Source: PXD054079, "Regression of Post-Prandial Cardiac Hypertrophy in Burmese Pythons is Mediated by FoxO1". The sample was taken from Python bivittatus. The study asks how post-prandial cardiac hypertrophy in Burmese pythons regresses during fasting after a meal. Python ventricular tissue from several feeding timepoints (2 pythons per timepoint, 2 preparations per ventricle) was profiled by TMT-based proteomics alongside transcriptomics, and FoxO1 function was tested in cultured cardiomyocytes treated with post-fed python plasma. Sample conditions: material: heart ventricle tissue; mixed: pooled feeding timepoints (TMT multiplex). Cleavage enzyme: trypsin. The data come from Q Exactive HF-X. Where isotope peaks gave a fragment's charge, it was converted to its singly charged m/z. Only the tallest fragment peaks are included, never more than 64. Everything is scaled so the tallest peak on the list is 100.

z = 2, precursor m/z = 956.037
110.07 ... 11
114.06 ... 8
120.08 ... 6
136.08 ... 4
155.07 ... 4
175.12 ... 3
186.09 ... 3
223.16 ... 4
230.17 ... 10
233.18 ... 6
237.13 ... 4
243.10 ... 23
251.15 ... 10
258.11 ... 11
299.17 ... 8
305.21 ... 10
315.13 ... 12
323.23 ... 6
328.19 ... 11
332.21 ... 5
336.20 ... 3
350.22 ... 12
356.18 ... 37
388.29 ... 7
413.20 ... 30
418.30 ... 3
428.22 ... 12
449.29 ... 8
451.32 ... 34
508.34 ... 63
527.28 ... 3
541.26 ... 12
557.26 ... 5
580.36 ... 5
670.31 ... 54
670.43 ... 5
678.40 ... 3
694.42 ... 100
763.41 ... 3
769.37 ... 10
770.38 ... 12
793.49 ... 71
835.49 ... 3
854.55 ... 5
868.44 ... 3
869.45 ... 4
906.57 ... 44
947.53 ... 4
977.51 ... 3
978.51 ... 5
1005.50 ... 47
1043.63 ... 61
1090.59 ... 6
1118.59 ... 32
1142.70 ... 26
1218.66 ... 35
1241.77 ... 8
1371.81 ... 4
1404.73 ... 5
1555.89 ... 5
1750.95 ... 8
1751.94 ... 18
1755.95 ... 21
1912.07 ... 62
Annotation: y1 = 451.32 | y2 = 508.34 | y3 = 694.42 | y4 = 793.49 | y5 = 906.57 | y6 = 1043.63 | y7 = 1142.70 | y8 = 1241.77 | y11 = 1555.89 | b1 = 114.06 | b2 = 243.10 | b3 = 356.18 | b4 = 413.20 | b5 = 541.26 | b6 = 670.31 | b7 = 769.37 | b8 = 868.44 | b9 = 1005.50 | b10 = 1118.59 | a3 = 328.19 | a9 = 977.51 | a10 = 1090.59 | precursor-NH3²⁺ = 947.53 | int GQ = 186.09 | int HL-CO = 223.16 | int VH = 237.13 | int HL = 251.15 | int QE = 258.11 | int LGQ = 299.17 | int GQE = 315.13 | int VVH = 336.20 | int VHL = 350.22 | int ELGQ = 428.22 | int VVHL = 449.29 | H immonium = 110.07 | intact tag = 305.21
Best match: [+42.0106]-AELGQEVVHLVWGK[+304.2071]
Reliability: 99%
Next best: -
Chemical formula: C82[13C]7H140N20[15N]2O24
Share of listed intensity explained: 75%
Protein match: Ubiquitin carboxyl-terminal hydrolase MINDY (MINDY3, A0A9F2NQV6)
Protein's organism: Python bivittatus
Precursor neutral mass: 1910.059 Da
Residues the ladder does not order: none